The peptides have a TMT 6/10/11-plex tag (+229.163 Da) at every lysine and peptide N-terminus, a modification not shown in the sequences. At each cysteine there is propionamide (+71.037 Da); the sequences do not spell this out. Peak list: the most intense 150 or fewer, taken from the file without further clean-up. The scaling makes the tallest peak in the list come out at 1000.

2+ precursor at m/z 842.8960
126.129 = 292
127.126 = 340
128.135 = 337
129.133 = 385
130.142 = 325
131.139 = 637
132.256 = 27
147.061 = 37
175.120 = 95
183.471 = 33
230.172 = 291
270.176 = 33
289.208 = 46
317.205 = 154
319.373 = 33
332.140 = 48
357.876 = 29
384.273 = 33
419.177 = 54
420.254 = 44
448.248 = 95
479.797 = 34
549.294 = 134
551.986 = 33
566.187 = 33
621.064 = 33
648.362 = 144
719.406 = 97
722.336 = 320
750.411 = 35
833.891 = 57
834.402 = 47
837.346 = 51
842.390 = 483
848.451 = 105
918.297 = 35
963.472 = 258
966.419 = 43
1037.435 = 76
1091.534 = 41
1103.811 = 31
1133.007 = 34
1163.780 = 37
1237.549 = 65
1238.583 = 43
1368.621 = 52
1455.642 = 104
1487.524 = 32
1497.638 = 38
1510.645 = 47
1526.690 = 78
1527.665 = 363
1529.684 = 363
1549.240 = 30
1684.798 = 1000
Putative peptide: SMTVAEDQSASCR - secure, 99%
Calculated mass: 1683.7759 Da; Explained intensity: 73%; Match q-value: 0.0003; Neutral mass: 1683.777 Da
Peak identities:
ion	m/z
p	1684.798
reporter	131.139
reporter	129.133
reporter	127.126
reporter	128.135
reporter	130.142
y6	722.336
reporter	126.129
tag ion	230.172
b7	963.472
b1	317.205
b4	648.362
b3	549.294
b6	848.451
b5	719.406
y1	175.120
b2	448.248
y9	1037.435
y11	1237.549
p-H2O++	833.891
y7++	419.177
y12	1368.621
y7	837.346
y2-NH3	332.140
b12	1510.645
p-NH3++	834.402
a1	289.208
a2	420.254
y8	966.419
b8	1091.534

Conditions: The sample analysed here came from Mus musculus. The sample: material: brain myelin; mixed conditions: wild type and FA2H knockout at 6, 13 and 17 months. Digestion protease: trypsin. These spectra were measured on LTQ Orbitrap Velos. Charge deconvolution was applied to those fragments whose charge was readable.